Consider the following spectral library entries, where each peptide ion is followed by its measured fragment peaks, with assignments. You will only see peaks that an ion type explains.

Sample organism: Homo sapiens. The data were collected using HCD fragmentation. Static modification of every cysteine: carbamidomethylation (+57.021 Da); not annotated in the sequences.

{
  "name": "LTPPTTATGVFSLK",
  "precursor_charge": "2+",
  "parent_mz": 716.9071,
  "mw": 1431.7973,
  "peaks": [[120.081, 29, "imm(F)"], [129.103, 30, "y_1-H2O+"], [147.113, 32, "y_1+"], [187.145, 29, "a_2+"], [215.140, 26, "b_2+"], [260.197, 11, "y_2+"], [561.315, 54, "y_11++"], [600.838, 29, "y_12-H2O++"], [609.843, 1000, "y_12++"], [650.384, 10, "y_6+"], [751.427, 12, "y_7+"], [822.473, 11, "y_8+"], [923.515, 33, "y_9+"], [1024.573, 28, "y_10+"], [1121.621, 78, "y_11+"], [1218.659, 30, "y_12+"]]
}
Probability correct: 99%

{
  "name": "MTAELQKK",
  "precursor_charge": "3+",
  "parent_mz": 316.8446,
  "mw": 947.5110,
  "peaks": [[129.103, 112, "y_1-H2O+"], [130.087, 39, "y_1-NH3+"], [145.098, 220, "internal TA-CO"], [147.113, 57, "y_1+"], [155.082, 52, "internal TA-H2O"], [173.093, 211, "internal TA"], [183.077, 24, "internal AE-H2O"], [201.088, 55, "internal AE"], [205.101, 68, "a_2+"], [233.096, 34, "b_2+"], [242.151, 24, "internal LQ"], [257.161, 18, "internal QK"], [258.680, 36, "y_4++"], [275.209, 67, "y_2+"], [302.136, 58, "internal TAE"], [310.842, 18, "precursor-H2O+++"], [311.172, 55, "precursor-NH3+++"], [314.196, 88, "y_5-H2O++"], [323.201, 70, "y_5++"], [358.719, 497, "y_6++"], [371.194, 20, "internal ELQ"], [385.256, 34, "y_3-H2O+"], [386.242, 43, "y_3-NH3+"], [400.239, 130, "y_7-H2O++"], [403.267, 47, "y_3+"], [409.244, 1000, "y_7++"], [516.352, 200, "y_4+"], [627.384, 59, "y_5-H2O+"], [645.395, 373, "y_5+"], [716.432, 100, "y_6+"]]
}
Probability correct: 99%

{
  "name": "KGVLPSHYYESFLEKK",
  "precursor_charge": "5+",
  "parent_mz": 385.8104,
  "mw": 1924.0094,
  "peaks": [[110.072, 87, "imm(H)"], [120.081, 377, "imm(F)"], [129.103, 292, "y_1-H2O+"], [136.076, 344, "imm(Y)"], [147.113, 126, "y_1+"], [186.124, 81, "b_2+"], [257.198, 98, "a_3+"], [267.182, 145, "b_3-H2O+"], [268.166, 58, "b_3-NH3+"], [275.209, 153, "y_2+"], [285.193, 1000, "b_3+"], [322.151, 58, "internal PSH"], [376.223, 102, "y_6++"], [398.278, 132, "b_4+"], [404.252, 94, "y_3+"], [477.571, 62, "y_11+++"], [485.216, 88, "internal PSHY"], [509.922, 702, "y_12+++"], [510.257, 972, "y_12+++ isotope"], [517.336, 181, "y_4+"], [664.408, 100, "y_5+"], [672.339, 59, "y_10++"], [672.835, 94, "y_10++ isotope"], [715.853, 104, "y_11++"], [751.437, 165, "y_6+"], [777.319, 58, "internal PSHYYE"], [880.479, 73, "y_7+"]]
}
Probability correct: 99%

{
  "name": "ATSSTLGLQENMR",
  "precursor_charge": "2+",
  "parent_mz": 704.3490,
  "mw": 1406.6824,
  "peaks": [[145.098, 70, "a_2+"], [155.082, 73, "b_2-H2O+"], [171.077, 19, "internal TS-H2O"], [173.093, 96, "b_2+"], [175.119, 41, "y_1+"], [189.086, 13, "internal TS"], [215.139, 15, "internal TL"], [240.098, 33, "internal QE-H2O"], [242.113, 91, "b_3-H2O+"], [258.109, 76, "internal QE"], [329.146, 38, "b_4-H2O+"], [420.204, 106, "y_3+"], [428.214, 19, "internal GLQE"], [430.194, 84, "b_5-H2O+"], [549.248, 101, "y_4+"], [600.302, 30, "b_7-H2O+"], [677.302, 250, "y_5+"], [790.394, 133, "y_6+"], [830.396, 21, "y_7-NH3+"], [847.409, 1000, "y_7+"], [960.492, 401, "y_8+"], [1061.537, 187, "y_9+"], [1148.578, 119, "y_10+"], [1235.614, 135, "y_11+"]]
}
Probability correct: 99%